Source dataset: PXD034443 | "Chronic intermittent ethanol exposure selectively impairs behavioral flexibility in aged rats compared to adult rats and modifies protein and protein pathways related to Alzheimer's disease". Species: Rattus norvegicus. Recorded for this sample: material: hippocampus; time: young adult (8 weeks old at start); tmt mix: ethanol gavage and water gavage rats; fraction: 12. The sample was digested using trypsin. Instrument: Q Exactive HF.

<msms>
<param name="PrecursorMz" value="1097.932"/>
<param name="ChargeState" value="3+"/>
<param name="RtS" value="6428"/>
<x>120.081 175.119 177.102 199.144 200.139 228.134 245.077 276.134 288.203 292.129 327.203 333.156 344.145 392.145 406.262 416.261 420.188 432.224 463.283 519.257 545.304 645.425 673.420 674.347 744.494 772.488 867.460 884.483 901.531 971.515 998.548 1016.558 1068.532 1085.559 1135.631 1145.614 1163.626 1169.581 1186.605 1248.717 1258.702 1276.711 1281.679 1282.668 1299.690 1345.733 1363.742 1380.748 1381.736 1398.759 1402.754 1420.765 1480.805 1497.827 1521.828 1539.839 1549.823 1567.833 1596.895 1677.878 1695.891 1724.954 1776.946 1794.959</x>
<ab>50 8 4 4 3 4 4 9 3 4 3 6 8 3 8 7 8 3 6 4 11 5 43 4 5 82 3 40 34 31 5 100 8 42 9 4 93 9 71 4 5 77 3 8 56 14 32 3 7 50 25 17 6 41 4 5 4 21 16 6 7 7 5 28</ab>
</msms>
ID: (+304.21)-TGPLVEDFLSGFQVVVLTNSPLEEQLR (confidence 99%)
Modified residues: a TMTpro tag on the N-terminus
Molecular formula: C143[13C]7H240N34[15N]2O46
Explained intensity: 99%
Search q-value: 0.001
From protein: Ubiquitin-like modifier-activating enzyme 1 (Uba1, Q5U300)
Protein's organism: Rattus norvegicus
Observed mass: 3290.774 Da
Residues the ladder does not order: P3-L4, P21-L22
Annotated peaks:
b7 1016.56
b8 1163.63
b5 772.49
b9 1276.71
y10 1186.61
y11 1299.69
y12 1398.76
Imm-F 120.08
b4 673.42
y9 1085.56
y13 1497.83
y7 884.48
b6 901.53
b10 1363.74
y8 971.52
b14 1794.96
b11-18 1402.75
b12 1567.83
b11 1420.77
y14 1596.90
b10-18 1345.73
y4 545.30
y10-17 1169.58
internal-FQ 276.13
a8 1135.63
y11-17 1282.67
y1 175.12
y9-17 1068.53
b1 406.26
internal-SGFQ 420.19
internal-VED 344.15
b13 1695.89
y12-17 1381.74
y3 416.26
y15 1724.95
b13-18 1677.88
internal-GFQ 333.16
b2 463.28
y13-17 1480.81
b14-18 1776.95
b7-18 998.55
a4 645.43
a5 744.49
a12 1539.84
b9-18 1258.70
y5 674.35
internal-QV 228.13
internal-ED 245.08
internal-SGF 292.13
internal-VV 199.14
b8-18 1145.61
a9 1248.72
b12-18 1549.82
y11-18 1281.68
y7-17 867.46
internal-QV-28 200.14
internal-QVV 327.20
internal-GFQV 432.22
y2 288.20
internal-EDF 392.15
y12-18 1380.75